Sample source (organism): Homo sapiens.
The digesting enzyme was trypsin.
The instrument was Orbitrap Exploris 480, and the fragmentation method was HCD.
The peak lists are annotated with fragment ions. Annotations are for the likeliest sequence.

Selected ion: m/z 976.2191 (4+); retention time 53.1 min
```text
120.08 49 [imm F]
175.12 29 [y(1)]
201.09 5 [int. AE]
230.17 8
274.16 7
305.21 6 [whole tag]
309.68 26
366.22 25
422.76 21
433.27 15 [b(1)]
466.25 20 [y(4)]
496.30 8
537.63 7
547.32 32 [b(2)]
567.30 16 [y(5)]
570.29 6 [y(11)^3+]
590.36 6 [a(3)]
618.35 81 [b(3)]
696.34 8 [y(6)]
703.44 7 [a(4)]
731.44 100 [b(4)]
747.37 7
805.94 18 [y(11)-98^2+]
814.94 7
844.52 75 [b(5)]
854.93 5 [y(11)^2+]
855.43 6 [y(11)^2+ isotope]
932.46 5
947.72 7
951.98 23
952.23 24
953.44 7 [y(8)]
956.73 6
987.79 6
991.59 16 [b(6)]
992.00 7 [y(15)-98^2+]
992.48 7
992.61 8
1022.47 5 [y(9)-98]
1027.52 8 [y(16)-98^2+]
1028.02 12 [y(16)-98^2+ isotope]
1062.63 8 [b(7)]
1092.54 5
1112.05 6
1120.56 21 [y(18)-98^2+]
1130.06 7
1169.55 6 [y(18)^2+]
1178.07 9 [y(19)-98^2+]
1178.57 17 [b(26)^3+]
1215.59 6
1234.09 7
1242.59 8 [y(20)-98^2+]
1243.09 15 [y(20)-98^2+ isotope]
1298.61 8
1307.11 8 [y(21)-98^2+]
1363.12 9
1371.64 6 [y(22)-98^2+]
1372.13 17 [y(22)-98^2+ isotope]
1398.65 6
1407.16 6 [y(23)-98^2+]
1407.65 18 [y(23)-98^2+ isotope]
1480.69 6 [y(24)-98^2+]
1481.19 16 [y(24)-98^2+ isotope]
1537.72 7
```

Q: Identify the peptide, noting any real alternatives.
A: [+304.2071]-QNALLFAEEEDGEAGAEDK[+304.2071]RS[+79.9663]QEETPGHR
Conf.: 99%

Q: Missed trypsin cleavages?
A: Missed cleavages: 2; C-terminal to K19 and R20.

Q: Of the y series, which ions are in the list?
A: y1, y4, y5, y6, y8, y11 and y18.

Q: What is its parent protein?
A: Neurosecretory protein VGF (VGF, O15240), residues 400 to 428.